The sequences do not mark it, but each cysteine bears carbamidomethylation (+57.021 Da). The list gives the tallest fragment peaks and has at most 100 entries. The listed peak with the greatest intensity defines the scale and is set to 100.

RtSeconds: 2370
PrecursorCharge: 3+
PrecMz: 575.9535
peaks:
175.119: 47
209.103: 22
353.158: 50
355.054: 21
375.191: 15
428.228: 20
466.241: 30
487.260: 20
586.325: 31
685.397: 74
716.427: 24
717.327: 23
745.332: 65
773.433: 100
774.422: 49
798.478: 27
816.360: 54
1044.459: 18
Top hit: GRVDGMEAHGNSQIVR
Estimated confidence: 90%
Modifications: none
Share of listed intensity explained: 45%
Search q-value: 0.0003
Residues the ladder does not order: G1-D4, G5-E7, G10-V15
Annotation: 175.119 (y1); 209.103 (internal AH); 428.228 (b4); 745.332 (b7); 773.433 (y7); 816.360 (b8)
Likely co-fragmented peptide: SGAHIVVGTPGR/2 at m/z 575.82, with 353.158 (b4); 466.241 (b5); 487.260 (y5); 685.397 (y7)

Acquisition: The biological material was derived from Streptococcus pneumoniae TIGR4. The sample: strain: TIGR4; material: purified 70S ribosome; extract: in-gel trypsin digest, three gel slices. The digest was prepared with trypsin. Data acquired on Q Exactive HF.